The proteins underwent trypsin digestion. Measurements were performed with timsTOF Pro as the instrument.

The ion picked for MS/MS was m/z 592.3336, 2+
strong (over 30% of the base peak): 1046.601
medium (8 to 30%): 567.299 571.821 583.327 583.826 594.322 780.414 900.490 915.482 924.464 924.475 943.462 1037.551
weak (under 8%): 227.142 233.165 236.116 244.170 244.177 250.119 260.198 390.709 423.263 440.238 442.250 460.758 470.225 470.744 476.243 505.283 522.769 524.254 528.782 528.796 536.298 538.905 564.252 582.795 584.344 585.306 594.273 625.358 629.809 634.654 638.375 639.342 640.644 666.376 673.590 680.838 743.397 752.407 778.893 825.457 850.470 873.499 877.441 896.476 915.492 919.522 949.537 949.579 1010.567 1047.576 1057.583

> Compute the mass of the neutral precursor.
Mass (neutral) 1182.653 Da, computed as (m/z − 1.00728) × 2.

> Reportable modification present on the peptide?
No.

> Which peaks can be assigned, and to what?
m/z 260.198: y2 +LK
m/z 423.263: y3 +Y
m/z 850.470: y7
m/z 949.537: y8 +V
m/z 1046.601: y9 +P
m/z 924.464: b8
m/z 1037.551: b9 +L
m/z 743.397: b7-18
m/z 896.476: a8
m/z 583.327: prec-18(2+)
m/z 583.826: prec-17(2+)

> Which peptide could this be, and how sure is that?
HPVRPSSYLK, probability 99%

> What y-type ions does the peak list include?
y2, y3, y7, y8 and y9.

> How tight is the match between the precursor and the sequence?
The calculated m/z comes out at 592.3327, for an error of +1.4 ppm.

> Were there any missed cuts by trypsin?
Zero missed sites.